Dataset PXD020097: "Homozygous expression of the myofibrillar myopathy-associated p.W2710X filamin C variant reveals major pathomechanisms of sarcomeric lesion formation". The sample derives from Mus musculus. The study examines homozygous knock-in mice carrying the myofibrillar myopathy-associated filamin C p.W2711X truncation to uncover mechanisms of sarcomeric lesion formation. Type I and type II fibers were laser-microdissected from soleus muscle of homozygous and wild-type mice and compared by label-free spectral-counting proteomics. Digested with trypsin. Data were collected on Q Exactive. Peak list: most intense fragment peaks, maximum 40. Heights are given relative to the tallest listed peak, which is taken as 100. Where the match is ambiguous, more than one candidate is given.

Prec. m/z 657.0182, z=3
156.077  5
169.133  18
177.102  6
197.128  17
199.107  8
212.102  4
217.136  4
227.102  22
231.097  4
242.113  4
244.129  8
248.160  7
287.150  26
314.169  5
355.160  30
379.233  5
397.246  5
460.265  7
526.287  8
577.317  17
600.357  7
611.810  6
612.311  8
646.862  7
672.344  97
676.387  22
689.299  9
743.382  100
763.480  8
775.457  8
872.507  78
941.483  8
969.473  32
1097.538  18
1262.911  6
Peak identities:
743.382  b6
672.344  b5
872.507  y8
969.473  b8
355.160  internal PEQ
676.387  y6
227.102  internal PE
169.133  internal VP-CO
1097.538  b9
577.317  y5
197.128  internal VP
199.107  internal PE-CO
941.483  a8
526.287  internal PVVTE
775.457  y7
248.160  y2
460.265  b3
177.102  a1
397.246  internal PVVT
231.097  internal TE
Proposed sequence: (+57.02)-FRVPDAPEQPVVTEVTK
Estimated probability: 55%
Precursor neutral mass: 1968.033 Da